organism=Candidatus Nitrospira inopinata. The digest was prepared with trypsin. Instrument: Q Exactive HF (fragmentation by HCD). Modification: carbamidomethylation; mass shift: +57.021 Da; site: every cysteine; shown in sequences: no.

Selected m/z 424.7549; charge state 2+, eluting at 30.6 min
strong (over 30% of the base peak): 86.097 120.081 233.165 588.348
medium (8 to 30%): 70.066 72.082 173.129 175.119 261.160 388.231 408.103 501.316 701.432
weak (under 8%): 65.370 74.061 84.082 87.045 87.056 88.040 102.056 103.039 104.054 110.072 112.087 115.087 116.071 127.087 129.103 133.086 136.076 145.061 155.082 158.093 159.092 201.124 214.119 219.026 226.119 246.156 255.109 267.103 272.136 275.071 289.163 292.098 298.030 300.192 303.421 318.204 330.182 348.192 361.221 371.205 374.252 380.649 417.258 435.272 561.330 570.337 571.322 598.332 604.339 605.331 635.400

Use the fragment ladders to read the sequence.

The neutral mass of the precursor (m/z 424.7549, 2+) is 847.495 Da.

y-ion series, C-terminus onward, starting at 19.018 (water plus a proton):
y1 175.119: +156.101 = R
y2 289.163: +114.044 = N
y3 388.231: +99.068 = V
y4 501.316: +113.085 = L/I
y5 588.348: +87.032 = S
y6 701.432: +113.084 = L/I
Difference between MH+ and the last y ion: 147.07 = F

b ladder from the N-terminus, baseline proton = 1.007:
b2 261.160: +260.153 = a gap that fits F + L/I (order open)
b3 348.192: +87.032 = S

Assigned peptide FLSLVNR, theoretical mass 847.492 Da. These steps cannot tell L from I.

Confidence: 99%
Ions assigned: 175.119 -> y1 +R, 289.163 -> y2 +N, 388.231 -> y3 +V, 501.316 -> y4 +L, 588.348 -> y5 +S, 701.432 -> y6 +L, 261.160 -> b2 +FL, 348.192 -> b3 +S, 158.093 -> y1-17, 272.136 -> y2-17, 371.205 -> y3-17, 570.337 -> y5-18, 571.322 -> y5-17, 330.182 -> b3-18, 233.165 -> a2, 173.129 -> int. LS-28, 201.124 -> int. LS, 214.119 -> int. VN, 300.192 -> int. SLV, 72.082 -> imm(V), 86.097 -> imm(L/I), 87.056 -> imm(N), 112.087 -> imm(R-17), 120.081 -> imm(F)